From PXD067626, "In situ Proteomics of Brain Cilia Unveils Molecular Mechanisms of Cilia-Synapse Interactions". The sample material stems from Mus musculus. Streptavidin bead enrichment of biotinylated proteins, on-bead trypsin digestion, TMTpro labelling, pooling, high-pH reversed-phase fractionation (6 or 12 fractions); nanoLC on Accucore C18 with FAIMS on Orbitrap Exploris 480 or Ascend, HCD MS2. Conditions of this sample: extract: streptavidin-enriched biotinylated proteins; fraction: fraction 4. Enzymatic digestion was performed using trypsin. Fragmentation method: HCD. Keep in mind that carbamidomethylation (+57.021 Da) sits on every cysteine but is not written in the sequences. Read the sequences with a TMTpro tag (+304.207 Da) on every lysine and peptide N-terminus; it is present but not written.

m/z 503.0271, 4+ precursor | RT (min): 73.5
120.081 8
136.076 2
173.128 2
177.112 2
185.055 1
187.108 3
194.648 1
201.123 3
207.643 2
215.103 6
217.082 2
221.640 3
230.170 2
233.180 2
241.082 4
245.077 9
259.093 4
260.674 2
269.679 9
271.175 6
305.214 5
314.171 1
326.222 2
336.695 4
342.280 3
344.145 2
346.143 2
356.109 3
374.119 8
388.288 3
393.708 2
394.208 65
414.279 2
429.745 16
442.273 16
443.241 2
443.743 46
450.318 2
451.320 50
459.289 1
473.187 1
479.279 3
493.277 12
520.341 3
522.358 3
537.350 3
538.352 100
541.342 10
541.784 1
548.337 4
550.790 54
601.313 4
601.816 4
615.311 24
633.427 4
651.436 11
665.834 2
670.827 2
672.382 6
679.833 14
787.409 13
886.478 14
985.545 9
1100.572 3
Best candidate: HVMDVVDEELSK
ID confidence: near certain
Also possible: none
Formula: C75[13C]14H147N17[15N]4O28S
Calculated mass: 2008.0796 Da
Explained intensity: 89%
Source protein: Lon protease homolog, mitochondrial (Lonp1, Q8CGK3)
Neutral mass: 2008.079 Da
Matched peaks: 173.128: LS-CO internal, 187.108: DV-CO internal, 201.123: LS internal, 215.103: DV internal, 217.082: DE-CO internal, 221.640: b1++, 241.082: EE-H2O internal, 245.077: DE internal, 259.093: EE internal, 260.674: y2-H2O++, 269.679: y2++, 271.175: b2++, 305.214: whole tag, 314.171: DVV internal, 326.222: y3++, 336.695: b3++, 344.145: VDE internal, 346.143: VMD internal, 356.109: DEE-H2O internal, 374.119: DEE internal, 394.208: b4++, 414.279: a1, 442.273: b1, 443.743: b5++, 451.320: y1, 473.187: VDEE internal, 493.277: b6++, 520.341: y2-H2O, 538.352: y2, 541.342: b2, 541.784: b7-H2O++, 550.790: b7++, 615.311: b8++, 633.427: y3-H2O, 651.436: y3, 670.827: b9-H2O++, 672.382: b3, 679.833: b9++, 787.409: b4, 886.478: b5, 985.545: b6, 1100.572: b7